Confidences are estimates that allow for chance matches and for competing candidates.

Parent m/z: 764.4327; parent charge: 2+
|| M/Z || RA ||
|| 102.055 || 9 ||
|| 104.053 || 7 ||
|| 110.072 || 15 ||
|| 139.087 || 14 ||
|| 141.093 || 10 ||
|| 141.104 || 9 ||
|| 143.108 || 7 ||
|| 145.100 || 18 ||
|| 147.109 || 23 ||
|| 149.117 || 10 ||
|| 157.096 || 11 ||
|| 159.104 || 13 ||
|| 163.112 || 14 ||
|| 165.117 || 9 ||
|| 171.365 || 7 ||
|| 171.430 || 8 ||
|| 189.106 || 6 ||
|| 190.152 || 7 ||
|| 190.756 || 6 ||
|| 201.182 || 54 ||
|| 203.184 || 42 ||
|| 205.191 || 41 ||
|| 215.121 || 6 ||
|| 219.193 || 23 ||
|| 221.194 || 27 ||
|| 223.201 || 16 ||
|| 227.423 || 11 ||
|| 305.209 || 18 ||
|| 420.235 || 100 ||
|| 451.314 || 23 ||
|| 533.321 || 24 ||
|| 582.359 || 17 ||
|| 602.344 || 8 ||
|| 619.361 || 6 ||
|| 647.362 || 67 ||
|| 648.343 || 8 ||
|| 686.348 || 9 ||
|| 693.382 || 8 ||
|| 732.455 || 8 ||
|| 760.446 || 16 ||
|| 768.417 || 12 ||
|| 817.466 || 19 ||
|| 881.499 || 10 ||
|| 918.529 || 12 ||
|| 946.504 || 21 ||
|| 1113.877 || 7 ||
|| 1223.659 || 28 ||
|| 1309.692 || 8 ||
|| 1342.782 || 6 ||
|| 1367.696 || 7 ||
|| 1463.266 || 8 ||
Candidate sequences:
1. [+304.2054]-DLNLGEMK[+304.2054] [very high, 99%]
Error: -5.2 ppm | Bond coverage: 7 of 7 | Protein: Programmed cell death protein 4 (PDCD4, A0A452FMX5) | Position in protein: 234-241 | Taxon: Capra hircus | Stretches of unproven order: none
Matched peaks: {"102.055": "imm E", "104.053": "imm M", "305.209": "tag ion", "420.235": "b1", "451.314": "y1", "533.321": "b2", "582.359": "y2", "619.361": "a3", "647.362": "b3", "693.382": "y3-H2O", "732.455": "a4", "760.446": "b4", "768.417": "y4", "817.466": "b5", "881.499": "y5", "946.504": "b6"}

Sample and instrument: Sample origin: Capra hircus. Sample conditions: strain: Anhui white goat; material: ovary; itraq mix: prepubertal and pubertal ovaries. Proteolytic enzyme: trypsin. MS/MS acquired on Q Exactive HF.